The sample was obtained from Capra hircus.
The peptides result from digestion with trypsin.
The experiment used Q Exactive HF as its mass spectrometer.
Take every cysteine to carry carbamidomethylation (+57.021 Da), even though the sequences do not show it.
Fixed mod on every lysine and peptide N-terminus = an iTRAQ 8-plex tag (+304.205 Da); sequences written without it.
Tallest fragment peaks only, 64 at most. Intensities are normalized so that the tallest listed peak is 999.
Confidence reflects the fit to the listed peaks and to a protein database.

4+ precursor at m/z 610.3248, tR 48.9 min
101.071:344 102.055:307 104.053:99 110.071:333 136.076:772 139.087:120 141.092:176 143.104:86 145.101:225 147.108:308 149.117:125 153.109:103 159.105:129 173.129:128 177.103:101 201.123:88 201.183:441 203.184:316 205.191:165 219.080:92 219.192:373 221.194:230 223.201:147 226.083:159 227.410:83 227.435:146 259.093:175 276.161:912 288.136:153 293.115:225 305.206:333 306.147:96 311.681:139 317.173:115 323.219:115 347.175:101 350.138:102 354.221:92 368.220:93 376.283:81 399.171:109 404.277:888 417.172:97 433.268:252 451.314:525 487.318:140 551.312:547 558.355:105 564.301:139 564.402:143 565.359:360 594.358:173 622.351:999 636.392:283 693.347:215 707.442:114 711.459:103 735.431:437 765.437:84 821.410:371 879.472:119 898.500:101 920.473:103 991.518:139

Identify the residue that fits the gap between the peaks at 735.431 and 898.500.
The gap comes to 163.069. The residue that fits is tyrosine (Y), residue mass 163.063.

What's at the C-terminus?
Lysine, symbol K.

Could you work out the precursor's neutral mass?
2437.270 Da [(m/z − 1.00728) × 4].

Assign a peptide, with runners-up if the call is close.
VM(ox)AIYEGFTVQNEANK [99%]

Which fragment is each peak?
622.351 b(3); 404.277 b(1); 136.076 immonium Y; 551.312 b(2); 451.314 y(1); 735.431 b(4); 565.359 y(2); 101.071 immonium Q; 102.055 immonium E; 636.392 y(3); 594.358 a(3); 879.472 y(5); 898.500 b(5); 104.053 immonium M; 765.437 y(4); 376.283 a(1)

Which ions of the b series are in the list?
b1, b2, b3, b4 and b5.